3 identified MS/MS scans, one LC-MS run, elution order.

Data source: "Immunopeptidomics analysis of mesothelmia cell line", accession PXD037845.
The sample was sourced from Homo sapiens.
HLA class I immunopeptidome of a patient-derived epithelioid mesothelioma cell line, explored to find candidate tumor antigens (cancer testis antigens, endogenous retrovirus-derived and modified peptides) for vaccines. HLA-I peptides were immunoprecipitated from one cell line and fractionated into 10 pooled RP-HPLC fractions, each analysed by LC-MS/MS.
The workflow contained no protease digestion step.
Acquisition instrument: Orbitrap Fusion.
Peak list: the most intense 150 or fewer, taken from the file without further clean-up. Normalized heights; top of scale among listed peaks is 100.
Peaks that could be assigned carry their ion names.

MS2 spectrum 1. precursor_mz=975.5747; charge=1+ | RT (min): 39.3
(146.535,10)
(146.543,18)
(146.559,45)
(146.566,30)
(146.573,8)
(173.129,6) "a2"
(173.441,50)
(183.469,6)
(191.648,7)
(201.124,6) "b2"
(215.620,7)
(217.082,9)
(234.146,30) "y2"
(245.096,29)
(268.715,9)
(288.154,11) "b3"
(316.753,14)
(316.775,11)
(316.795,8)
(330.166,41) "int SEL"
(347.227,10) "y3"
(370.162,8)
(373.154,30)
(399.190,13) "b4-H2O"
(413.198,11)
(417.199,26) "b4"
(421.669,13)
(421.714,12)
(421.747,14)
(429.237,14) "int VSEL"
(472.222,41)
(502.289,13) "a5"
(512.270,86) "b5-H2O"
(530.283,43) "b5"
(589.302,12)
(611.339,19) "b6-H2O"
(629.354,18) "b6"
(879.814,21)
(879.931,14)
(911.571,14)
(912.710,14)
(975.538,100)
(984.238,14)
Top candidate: TVSELVISK
Estimated probability: 95%
PTMs: none
Mass error: +2.7 ppm
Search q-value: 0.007

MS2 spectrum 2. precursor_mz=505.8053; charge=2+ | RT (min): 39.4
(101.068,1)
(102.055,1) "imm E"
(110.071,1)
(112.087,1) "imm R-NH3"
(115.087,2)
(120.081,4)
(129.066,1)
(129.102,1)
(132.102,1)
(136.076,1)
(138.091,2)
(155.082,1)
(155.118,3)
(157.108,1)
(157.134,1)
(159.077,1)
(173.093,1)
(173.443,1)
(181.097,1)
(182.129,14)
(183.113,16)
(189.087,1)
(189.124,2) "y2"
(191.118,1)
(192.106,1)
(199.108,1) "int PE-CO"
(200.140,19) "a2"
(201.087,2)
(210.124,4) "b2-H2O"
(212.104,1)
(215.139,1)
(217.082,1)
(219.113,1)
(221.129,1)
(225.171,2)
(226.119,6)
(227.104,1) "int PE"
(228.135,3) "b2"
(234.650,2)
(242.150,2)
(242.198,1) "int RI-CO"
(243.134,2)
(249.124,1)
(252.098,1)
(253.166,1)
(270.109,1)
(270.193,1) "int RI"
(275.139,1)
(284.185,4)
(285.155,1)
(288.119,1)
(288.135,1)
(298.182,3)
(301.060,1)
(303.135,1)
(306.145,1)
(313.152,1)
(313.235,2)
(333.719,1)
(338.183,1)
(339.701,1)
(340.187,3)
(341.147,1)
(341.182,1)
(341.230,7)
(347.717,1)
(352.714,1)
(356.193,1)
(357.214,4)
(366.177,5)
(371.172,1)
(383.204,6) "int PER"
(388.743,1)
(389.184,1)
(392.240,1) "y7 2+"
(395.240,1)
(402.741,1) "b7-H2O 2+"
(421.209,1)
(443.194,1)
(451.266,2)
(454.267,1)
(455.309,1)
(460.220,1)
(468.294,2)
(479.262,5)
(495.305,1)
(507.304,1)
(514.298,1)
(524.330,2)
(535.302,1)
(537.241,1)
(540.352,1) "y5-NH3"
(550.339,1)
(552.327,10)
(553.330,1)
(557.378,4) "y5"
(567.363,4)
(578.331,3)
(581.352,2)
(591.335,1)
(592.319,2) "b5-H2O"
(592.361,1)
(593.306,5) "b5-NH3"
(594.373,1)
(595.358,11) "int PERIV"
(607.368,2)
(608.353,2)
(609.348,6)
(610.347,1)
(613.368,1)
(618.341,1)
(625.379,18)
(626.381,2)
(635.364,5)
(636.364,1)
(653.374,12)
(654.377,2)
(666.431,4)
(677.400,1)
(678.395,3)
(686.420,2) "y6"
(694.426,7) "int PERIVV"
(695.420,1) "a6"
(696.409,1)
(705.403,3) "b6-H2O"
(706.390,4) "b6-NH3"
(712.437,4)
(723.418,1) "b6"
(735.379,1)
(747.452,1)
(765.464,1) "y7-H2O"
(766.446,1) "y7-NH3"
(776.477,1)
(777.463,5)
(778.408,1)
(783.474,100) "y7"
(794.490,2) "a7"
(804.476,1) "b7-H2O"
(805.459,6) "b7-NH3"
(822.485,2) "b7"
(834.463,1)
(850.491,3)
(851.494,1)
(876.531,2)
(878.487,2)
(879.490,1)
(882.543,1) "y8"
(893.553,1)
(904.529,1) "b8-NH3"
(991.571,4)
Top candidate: QVPERIVVA
Estimated probability: 95%
PTMs: none
Mass error: +4.0 ppm
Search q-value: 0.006
From protein: Mitochondrial fission factor (MFF, Q9GZY8)
Protein positions: 78-86

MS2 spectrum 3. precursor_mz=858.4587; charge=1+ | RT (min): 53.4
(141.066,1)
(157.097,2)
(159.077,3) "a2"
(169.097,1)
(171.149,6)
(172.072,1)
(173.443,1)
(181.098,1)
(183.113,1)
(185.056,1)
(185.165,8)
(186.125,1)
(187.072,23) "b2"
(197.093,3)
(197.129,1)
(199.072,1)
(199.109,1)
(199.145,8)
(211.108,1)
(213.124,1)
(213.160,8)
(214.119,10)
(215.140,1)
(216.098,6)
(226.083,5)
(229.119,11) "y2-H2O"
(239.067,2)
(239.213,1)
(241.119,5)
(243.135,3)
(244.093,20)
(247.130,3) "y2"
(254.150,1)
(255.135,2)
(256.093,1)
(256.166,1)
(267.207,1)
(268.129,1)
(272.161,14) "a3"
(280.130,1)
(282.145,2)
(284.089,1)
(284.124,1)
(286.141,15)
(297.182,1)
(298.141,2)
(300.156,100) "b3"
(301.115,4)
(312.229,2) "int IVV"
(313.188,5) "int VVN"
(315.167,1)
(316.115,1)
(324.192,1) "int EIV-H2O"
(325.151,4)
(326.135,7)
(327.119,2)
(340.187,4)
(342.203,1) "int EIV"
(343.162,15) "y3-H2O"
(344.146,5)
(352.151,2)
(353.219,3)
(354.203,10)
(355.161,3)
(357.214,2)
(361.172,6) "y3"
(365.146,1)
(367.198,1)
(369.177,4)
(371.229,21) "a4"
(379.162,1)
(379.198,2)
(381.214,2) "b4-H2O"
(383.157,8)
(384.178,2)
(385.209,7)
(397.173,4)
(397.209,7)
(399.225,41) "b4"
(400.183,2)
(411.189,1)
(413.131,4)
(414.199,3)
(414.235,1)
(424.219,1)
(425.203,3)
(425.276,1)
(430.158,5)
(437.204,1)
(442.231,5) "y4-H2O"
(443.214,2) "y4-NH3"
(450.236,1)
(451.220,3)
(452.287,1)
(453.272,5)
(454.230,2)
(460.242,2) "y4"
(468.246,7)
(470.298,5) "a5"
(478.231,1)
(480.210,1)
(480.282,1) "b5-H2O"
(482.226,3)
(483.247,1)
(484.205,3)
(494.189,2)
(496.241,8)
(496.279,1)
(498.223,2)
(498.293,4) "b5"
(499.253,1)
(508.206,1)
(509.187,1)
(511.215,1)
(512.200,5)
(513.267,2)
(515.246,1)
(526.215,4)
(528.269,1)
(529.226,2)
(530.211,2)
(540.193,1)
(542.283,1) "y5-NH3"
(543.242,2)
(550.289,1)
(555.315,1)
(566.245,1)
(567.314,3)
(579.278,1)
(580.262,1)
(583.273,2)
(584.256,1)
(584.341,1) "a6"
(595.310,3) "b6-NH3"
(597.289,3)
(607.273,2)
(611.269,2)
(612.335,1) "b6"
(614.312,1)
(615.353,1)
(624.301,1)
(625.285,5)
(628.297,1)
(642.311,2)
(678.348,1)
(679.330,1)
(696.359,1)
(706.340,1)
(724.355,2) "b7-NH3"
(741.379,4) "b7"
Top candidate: GEIVVNEV
Estimated probability: 95%
PTMs: none
Mass error: +2.3 ppm
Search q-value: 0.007
From protein: Myotubularin-related protein 10 (MTMR10, Q9NXD2)
Protein positions: 41-48